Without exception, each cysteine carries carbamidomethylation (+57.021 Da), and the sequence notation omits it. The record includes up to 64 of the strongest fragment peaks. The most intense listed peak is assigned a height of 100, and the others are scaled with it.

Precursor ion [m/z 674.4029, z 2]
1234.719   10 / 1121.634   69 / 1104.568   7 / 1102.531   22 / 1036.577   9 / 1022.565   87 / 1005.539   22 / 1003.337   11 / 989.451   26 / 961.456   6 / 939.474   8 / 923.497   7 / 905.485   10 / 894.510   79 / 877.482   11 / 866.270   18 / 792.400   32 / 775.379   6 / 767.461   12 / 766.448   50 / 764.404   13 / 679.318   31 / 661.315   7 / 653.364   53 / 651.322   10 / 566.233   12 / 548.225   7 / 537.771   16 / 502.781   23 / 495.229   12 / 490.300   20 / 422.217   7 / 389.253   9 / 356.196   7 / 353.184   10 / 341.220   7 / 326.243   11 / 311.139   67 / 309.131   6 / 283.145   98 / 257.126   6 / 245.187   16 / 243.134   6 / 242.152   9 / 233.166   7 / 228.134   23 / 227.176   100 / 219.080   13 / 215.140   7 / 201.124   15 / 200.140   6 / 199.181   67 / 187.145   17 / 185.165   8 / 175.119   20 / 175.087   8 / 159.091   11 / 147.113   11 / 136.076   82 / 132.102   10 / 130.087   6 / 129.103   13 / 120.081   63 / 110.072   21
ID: ILVQQLYTTLR [99%]
Mods: none
Molecular formula: C62H106N16O17
Calculated monoisotopic mass: 1346.7922 Da
Precursor mass error: -0.7 ppm
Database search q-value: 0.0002
Protein match: Calcium uniporter protein, mitochondrial (mcu, Q08BI9)
Location: 205-215
Taxon: Danio rerio
Precursor neutral mass: 1346.791 Da
Order not fixed by the main ion series: T9-L10
Matched peaks: {"y1": 175.119, "y3": 389.253, "y4": 490.300, "y5": 653.364, "y6": 766.448, "y7": 894.510, "y8": 1022.565, "y9": 1121.634, "y10": 1234.719, "b2": 227.176, "b3": 326.243, "y7-NH3": 877.482, "y8-NH3": 1005.539, "y8-H2O 2+": 502.781, "a2": 199.181, "int TL-CO": 187.145, "int VQ-CO": 200.140, "int TL": 215.140, "int VQ": 228.134, "int QL": 242.152, "int QQ": 257.126, "int LVQ": 341.220, "int VQQ": 356.196, "imm. Y": 136.076}

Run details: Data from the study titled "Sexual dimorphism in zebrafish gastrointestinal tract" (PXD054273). The sample was obtained from Danio rerio. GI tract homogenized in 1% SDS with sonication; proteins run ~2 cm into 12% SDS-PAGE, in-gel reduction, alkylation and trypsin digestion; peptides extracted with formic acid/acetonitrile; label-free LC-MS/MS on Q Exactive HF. Recorded for this sample: material: gastrointestinal tract. The peptides result from digestion with trypsin. The instrument was Q Exactive HF, and the fragmentation method was HCD.